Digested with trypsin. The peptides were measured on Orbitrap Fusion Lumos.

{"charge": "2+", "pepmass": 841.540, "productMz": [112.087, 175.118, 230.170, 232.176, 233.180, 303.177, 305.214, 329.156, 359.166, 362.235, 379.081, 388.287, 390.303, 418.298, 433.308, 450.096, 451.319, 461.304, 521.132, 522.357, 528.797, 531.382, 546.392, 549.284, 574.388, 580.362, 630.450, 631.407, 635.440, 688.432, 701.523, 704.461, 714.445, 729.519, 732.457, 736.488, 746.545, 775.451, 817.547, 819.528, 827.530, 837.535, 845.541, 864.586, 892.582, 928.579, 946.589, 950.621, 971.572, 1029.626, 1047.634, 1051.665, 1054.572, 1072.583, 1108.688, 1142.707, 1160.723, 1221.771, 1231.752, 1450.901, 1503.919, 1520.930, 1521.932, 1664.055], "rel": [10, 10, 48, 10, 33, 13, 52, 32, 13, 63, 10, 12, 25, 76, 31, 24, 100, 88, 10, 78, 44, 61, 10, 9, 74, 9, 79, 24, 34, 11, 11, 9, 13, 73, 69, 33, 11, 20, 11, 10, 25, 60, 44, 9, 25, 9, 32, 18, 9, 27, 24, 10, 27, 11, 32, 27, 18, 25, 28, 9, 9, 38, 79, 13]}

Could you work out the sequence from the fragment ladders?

The uncharged mass of the precursor at m/z 841.540 (2+) is 1681.065 Da.

y ions read from the C-terminal end; the starting point is water plus a proton (19.018):
y1 451.319: +432.301 = K(+304.21)
y2 522.357: +71.038 = A
y3 635.440: +113.083 = L/I
y4 736.488: +101.048 = T
y5 837.535: +101.047 = T
y6 950.621: +113.086 = L/I
y7 1051.665: +101.044 = T
y8 1108.688: +57.023 = G
y9 1221.771: +113.083 = L/I
End of the y ladder to MH+: 460.30 = a gap that fits R, or G + V, after taking off the terminal +304.21 (order open)

b fragments, read from the N-terminus, starting with one proton (1.007):
b1 362.235: +361.228 = G with the terminal +304.21
b2 461.304: +99.069 = V
b3 574.388: +113.084 = L/I
b4 631.407: +57.019 = G
b5 732.457: +101.050 = T
b6 845.541: +113.084 = L/I
b7 946.589: +101.048 = T
b8 1047.634: +101.045 = T
b9 1160.723: +113.089 = L/I
b10 1231.752: +71.029 = A
Last b -> MH+ - H2O (whole peptide): 432.31 = K(+304.21)

The matched sequence, [TMTpro]-GVLGTITTLAK[TMTpro], has a theoretical mass of 1681.064 Da. Caveat: nothing in these steps tells L from I.

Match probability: 99%
Annotation: 451.319 = y1, 461.304 = b2, 522.357 = y2, 574.388 = b3, 732.457 = b5, 362.235 = b1, 837.535 = y5, 305.214 = cleaved tag, 845.541 = b6, 635.440 = y3, 736.488 = y4, 1108.688 = y8, 946.589 = b7, 433.308 = a2, 1231.752 = b10, 1142.707 = b9-18, 1029.626 = b8-18, 827.530 = b6-18, 1221.771 = y9, 1047.634 = b8, 631.407 = b4, 950.621 = y6, 1160.723 = b9, 714.445 = b5-18, 817.547 = a6, 546.392 = a3, 819.528 = y5-18, 1051.665 = y7, 704.461 = a5, 928.579 = b7-18